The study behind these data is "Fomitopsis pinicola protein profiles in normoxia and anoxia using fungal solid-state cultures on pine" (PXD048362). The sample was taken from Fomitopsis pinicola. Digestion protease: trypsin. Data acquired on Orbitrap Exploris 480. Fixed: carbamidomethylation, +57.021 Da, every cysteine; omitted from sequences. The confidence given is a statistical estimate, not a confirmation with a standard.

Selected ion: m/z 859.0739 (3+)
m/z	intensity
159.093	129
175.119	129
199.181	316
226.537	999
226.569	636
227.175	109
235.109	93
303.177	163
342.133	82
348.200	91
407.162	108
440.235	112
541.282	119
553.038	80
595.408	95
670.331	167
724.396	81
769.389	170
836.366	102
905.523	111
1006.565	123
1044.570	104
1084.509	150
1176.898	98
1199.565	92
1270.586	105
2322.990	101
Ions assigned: 175.119 = y_1 +R | 303.177 = y_3 +AG | 440.235 = y_4 +H | 541.282 = y_5 +T | 670.331 = y_6 +E | 769.389 = y_7 +V | 1084.509 = y_9 +EW | 1199.565 = y_10 +D | 1270.586 = y_11 +A | 836.366 = y_15++ | 227.175 = b_2 +LL | 199.181 = a_2 | 159.093 = immonium W
Possible sequences:
* LLSFGDLSATGNEADEWVETHAGR | 90%
Modifications: none; Calculated mass: 2574.1987 Da; Share of listed intensity explained: 40%; Observed mass: 2574.200 Da; Residues whose order the peaks leave open: S3-A9, T10-E13, E16-W17, A22-G23